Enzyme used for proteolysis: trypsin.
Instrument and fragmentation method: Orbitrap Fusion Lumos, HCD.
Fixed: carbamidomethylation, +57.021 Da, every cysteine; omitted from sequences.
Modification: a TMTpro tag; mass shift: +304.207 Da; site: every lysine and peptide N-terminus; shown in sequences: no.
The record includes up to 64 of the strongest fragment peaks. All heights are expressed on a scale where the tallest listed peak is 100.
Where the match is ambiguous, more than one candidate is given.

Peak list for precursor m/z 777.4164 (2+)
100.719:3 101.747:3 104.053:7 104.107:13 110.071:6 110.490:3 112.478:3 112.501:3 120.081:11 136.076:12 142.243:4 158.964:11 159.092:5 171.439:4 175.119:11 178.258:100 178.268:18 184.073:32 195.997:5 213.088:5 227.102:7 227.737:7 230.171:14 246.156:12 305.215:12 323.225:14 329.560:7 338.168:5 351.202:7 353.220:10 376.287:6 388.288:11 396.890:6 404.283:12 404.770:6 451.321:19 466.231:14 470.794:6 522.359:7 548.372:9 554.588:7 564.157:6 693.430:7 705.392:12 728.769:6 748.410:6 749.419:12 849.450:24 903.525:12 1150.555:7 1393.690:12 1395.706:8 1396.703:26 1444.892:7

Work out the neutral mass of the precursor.
The m/z less the proton mass (1.00728), all multiplied by 2, is 1552.818 Da.

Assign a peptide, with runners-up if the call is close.
VWDVVFEEAR (98%)

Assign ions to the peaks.
y(1): 175.12
y(2): 246.16
y(7): 849.45
y(9): 1150.56
b(1): 404.28
b(3): 705.39
b(5): 903.53
a(1): 376.29
imm F: 120.08
imm W: 159.09
cleaved tag: 305.22

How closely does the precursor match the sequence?
That is an error of -1.8 ppm, since the calculated m/z is 777.4178.

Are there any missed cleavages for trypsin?
No, none.

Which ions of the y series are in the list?
y1, y2, y7 and y9.